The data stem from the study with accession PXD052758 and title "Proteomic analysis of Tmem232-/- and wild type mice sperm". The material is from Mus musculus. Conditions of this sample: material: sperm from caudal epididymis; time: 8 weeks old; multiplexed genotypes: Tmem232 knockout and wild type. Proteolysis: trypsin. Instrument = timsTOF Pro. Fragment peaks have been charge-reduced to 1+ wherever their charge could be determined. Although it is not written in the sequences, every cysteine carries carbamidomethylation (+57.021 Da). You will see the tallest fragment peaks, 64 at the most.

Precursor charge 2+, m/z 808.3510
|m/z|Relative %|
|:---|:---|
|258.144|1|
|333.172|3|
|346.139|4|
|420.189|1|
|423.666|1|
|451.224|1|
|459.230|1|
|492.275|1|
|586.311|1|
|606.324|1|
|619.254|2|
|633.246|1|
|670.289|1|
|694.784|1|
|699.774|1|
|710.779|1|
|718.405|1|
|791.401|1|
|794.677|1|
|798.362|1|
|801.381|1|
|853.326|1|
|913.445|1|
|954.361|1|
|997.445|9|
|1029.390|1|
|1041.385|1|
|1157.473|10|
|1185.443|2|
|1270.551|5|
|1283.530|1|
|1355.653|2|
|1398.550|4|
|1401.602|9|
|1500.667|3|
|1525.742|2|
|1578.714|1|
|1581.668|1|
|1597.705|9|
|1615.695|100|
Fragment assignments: 1615.695 prec, 1157.473 y10, 1401.602 y12, 997.445 y9, 1270.551 y11, 346.139 b3, 1398.550 b12, 1500.667 y13, 333.172 y3, 619.254 b5, 459.230 b4, 954.361 b8, 853.326 b7, 1041.385 b9, 1283.530 b11
Top candidate: DVMICPDTSLEDAK plus a sodium ion in place of a proton (+21.982 Da), site not determined (90%)
Protein: Parkinson disease protein 7 homolog (Park7, Q99LX0)
Residues: 49-62
Species: Mus musculus
Precursor neutral mass: 1614.687 Da